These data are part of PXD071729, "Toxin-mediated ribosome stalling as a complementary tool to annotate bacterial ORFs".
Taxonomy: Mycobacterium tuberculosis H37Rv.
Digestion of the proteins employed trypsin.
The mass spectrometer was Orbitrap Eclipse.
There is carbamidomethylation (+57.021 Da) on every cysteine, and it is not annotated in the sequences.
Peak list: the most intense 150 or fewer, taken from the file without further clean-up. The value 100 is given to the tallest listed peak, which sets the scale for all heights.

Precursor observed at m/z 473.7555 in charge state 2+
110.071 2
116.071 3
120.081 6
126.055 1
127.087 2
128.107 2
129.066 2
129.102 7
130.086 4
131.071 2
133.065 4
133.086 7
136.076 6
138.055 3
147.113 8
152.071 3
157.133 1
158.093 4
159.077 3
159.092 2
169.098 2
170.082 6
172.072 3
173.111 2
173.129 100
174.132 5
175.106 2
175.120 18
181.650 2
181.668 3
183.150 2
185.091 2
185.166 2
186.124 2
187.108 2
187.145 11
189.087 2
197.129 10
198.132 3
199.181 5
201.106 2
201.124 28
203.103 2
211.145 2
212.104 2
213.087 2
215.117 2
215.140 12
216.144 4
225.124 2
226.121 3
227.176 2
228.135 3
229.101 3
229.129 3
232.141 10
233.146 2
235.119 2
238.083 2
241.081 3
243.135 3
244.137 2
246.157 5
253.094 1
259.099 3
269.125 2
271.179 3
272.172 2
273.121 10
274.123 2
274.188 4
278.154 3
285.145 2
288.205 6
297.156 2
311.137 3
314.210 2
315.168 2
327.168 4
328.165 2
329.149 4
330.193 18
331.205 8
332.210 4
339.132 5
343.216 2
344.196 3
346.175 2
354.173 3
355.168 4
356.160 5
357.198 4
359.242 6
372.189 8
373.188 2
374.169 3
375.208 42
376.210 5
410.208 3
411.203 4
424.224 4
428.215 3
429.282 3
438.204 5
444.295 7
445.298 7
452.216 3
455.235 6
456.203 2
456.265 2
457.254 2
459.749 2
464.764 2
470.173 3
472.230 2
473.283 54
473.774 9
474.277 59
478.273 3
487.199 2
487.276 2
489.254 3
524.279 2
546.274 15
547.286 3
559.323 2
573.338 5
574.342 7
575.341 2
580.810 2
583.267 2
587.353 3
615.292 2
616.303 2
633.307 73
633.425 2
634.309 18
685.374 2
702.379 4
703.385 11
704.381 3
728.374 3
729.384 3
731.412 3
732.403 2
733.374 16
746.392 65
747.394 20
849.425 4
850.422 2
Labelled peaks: 173.13 a2; 633.31 y6; 746.39 y7; 375.21 y3; 201.12 b2; 747.39 y7 iso1; 634.31 y6 iso1; 546.27 y5; 147.11 y1; 372.19 internal ISGN; 129.10 y1-H2O; 174.13 a2 iso1; 199.18 internal LI-CO; 376.21 y3 iso1; 356.16 internal SGNP; 130.09 y1-NH3; 357.20 y3-H2O; 278.15 y2; 172.07 internal GN; 489.25 y4; 229.10 internal PM; 728.37 y7-H2O; 314.21 b3; 212.10 internal NP; 227.18 internal LI; 201.11 internal PM-CO; 269.13 internal GNP; 615.29 y6-H2O
Proposed sequence: SLISGNPMK
Est. probability: 99%
PTMs: none
Chemical formula: C40H71N11O13S
Mass error: +1.2 ppm
Explained intensity: 44%
Bond coverage: 7 of 8
Protein match: Probable respiratory nitrate reductase (Beta chain) NarH (narH, O06560)
Measured neutral mass: 945.496 Da